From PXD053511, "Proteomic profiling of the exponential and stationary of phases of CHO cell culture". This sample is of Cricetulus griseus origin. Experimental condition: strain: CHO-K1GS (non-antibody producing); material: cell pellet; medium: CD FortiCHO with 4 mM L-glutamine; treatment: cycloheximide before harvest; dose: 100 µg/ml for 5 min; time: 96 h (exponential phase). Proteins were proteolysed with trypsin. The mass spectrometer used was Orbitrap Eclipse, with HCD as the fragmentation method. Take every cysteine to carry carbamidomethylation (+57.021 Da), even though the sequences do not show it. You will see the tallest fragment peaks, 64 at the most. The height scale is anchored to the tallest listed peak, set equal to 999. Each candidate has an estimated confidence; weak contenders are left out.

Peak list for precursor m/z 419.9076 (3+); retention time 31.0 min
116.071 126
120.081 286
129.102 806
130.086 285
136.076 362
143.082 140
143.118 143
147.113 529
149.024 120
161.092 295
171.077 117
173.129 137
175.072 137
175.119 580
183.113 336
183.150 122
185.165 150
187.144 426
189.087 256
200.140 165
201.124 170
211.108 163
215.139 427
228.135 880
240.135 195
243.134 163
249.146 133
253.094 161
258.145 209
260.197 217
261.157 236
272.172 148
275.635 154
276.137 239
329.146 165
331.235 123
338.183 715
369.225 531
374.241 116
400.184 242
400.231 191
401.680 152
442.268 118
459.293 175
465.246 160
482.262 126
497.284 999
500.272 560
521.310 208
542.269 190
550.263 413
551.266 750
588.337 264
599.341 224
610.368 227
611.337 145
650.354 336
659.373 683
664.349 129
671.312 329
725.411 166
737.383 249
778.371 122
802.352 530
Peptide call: KEELVAEQAIK - 50%; KEELVAEQALK - 50%
Measured neutral mass: 1256.701 Da
Explained peaks for the leading candidate:
  129.10 y1-H2O
  130.09 y1-NH3
  147.11 y1
  240.14 b2-H2O
  258.15 b2
  260.20 y2
  329.15 internal AEQ
  331.24 y3
  400.18 internal AEQA
  442.27 y4-NH3
  459.29 y4
  482.26 b4-H2O
  500.27 b4
  588.34 y5
  599.34 b5
  659.37 y6